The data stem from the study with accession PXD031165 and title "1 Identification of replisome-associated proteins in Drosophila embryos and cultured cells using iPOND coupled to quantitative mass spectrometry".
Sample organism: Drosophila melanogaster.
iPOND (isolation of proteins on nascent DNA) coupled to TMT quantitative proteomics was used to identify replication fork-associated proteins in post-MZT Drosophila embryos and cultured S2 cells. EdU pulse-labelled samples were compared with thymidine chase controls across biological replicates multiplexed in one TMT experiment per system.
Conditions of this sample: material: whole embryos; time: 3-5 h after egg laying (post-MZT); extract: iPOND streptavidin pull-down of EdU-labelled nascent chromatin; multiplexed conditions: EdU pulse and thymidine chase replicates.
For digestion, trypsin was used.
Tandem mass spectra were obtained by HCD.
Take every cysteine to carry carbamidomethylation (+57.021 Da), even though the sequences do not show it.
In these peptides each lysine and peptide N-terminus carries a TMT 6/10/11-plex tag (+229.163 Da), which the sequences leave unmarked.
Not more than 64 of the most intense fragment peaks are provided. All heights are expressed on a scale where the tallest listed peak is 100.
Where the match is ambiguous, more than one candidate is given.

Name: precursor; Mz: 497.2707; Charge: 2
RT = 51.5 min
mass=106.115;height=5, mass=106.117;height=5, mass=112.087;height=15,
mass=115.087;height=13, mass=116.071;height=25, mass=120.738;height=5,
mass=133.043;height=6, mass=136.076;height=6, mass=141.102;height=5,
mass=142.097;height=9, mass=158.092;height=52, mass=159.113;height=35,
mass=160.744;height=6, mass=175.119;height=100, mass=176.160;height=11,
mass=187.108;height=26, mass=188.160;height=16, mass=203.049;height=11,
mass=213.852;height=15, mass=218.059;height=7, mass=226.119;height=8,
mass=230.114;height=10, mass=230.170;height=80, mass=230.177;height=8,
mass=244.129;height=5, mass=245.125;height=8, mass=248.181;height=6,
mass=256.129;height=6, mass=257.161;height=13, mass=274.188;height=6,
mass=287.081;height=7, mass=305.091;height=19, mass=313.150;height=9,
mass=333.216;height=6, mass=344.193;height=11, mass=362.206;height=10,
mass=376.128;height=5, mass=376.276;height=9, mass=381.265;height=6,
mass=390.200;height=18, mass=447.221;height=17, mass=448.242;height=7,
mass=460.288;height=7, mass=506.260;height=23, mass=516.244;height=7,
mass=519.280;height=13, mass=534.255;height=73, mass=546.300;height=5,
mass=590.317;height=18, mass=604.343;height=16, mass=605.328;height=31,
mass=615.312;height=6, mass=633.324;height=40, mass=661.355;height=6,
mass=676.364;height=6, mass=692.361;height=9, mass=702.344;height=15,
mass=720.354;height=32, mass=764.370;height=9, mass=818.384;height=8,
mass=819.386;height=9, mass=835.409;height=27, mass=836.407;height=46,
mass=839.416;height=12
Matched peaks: 112.087 [immonium R-NH3], 133.043 [immonium C(cam)], 158.092 [y1-NH3], 159.113 [int. SV-CO], 175.119 [y1], 187.108 [int. SV], 226.119 [int. GSV-H2O], 230.170 [tag ion], 244.129 [int. GSV], 257.161 [y2-NH3], 274.188 [y2], 344.193 [y3-NH3], 362.206 [a1], 390.200 [b1], 447.221 [b2], 460.288 [y4], 506.260 [a3], 516.244 [b3-H2O], 534.255 [b3], 604.343 [y6], 605.328 [a4], 615.312 [b4-H2O], 633.324 [b4], 692.361 [a5], 702.344 [b5-H2O], 720.354 [b5]
Peptide matches:
- CGSVSVR, 0.99
PTMs: only the fixed ones
Calculated monoisotopic mass: 992.5276 Da
Measured neutral mass: 992.527 Da